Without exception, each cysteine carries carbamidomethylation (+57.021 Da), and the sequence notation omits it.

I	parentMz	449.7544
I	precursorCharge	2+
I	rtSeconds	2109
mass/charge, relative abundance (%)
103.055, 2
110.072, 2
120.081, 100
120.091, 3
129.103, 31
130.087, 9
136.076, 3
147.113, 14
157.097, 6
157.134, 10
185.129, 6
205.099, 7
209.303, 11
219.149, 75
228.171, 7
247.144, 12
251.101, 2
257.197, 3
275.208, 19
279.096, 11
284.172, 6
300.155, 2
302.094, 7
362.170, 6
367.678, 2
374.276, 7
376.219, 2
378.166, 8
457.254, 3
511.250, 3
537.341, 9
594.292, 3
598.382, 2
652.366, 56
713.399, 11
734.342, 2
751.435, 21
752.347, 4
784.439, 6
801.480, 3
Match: FVDYVKK
Probability: 0.99
Bond coverage: 6 of 6
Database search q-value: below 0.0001
Protein: Peptidase T (pepT, A0A3Q8CYM1)
Species: Liquorilactobacillus hordei
Residues whose order the peaks leave open: none
Peak labels: 120.081: imm(F), 129.103: y1-18, 130.087: y1-17, 136.076: imm(Y), 147.113: y1, 219.149: a2, 228.171: int VK, 247.144: b2, 251.101: int DY-28, 257.197: y2-18, 275.208: y2, 279.096: int DY, 362.170: b3, 374.276: y3, 376.219: y6(2+), 378.166: int VDY, 537.341: y4, 652.366: y5, 751.435: y6

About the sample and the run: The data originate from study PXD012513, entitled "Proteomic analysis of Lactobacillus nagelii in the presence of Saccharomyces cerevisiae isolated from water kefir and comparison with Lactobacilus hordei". Cultures TCA-precipitated, acetone washed, urea lysis with glass-bead disruption, DTT reduction, chloroacetamide alkylation, trypsin digestion, C18 desalting; nanoLC C18 120 min gradient on Q Exactive HF, data-dependent HCD, label-free. Recorded for this sample: organism: Liquorilactobacillus hordei; strain: TMW 1.1822; material: whole culture cells; treatment: none (single culture); time: 10 hour; medium: water kefir medium. Proteolytic enzyme: trypsin. The peptide ions were fragmented by HCD; the mass spectrometer was Q Exactive HF.